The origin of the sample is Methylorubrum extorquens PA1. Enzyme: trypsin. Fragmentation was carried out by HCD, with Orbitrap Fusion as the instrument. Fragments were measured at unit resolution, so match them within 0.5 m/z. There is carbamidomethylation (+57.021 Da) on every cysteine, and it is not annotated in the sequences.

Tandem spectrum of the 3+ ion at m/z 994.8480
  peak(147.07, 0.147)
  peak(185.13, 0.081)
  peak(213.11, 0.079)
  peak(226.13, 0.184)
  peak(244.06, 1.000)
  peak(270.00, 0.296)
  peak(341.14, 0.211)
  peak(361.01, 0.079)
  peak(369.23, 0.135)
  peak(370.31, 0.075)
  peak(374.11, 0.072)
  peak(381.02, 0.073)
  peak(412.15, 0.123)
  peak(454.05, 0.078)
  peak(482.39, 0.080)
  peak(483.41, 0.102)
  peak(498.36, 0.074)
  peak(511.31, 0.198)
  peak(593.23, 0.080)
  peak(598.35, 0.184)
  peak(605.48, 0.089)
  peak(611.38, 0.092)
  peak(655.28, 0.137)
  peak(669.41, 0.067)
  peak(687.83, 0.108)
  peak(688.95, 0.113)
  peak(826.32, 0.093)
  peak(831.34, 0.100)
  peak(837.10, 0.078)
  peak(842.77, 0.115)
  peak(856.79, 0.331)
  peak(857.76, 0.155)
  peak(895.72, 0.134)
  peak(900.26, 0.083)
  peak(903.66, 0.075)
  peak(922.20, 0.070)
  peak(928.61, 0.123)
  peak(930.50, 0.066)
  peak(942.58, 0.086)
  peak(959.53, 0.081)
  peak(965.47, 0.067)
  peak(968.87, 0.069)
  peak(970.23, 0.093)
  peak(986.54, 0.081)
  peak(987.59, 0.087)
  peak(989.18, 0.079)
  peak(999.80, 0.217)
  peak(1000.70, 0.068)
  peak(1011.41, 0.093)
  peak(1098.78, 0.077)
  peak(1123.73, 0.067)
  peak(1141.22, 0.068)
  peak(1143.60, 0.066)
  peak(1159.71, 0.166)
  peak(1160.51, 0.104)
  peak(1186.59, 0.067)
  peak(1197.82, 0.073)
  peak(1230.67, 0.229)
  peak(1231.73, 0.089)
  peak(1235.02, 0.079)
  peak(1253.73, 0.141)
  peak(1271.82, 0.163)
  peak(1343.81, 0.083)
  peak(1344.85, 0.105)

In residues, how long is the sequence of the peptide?
A total of 30 residues.

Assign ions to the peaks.
147.07 -> y1 +K, 244.06 -> y2 +P, 511.31 -> y5 +GPI, 598.35 -> y6 +S, 655.28 -> y7 +G, 942.58 -> y10 +TSV, 1159.71 -> y12 +CG, 1230.67 -> y13 +A, 1343.81 -> y14 +I, 856.79 -> y18++, 213.11 -> b2 +LV, 412.15 -> b4 +AQ, 928.61 -> b9, 1271.82 -> b12 +TLE, 226.13 -> y2-H2O, 1253.73 -> b12-H2O, 903.66 -> b18-H2O++, 185.13 -> a2, 989.18 -> precursor-H2O+++, 1160.51 -> y12 13C, 1231.73 -> y13 13C

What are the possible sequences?
LVAQLSQGMTLEPGDVIACGTSVGSGPIPK (prob. 0.99)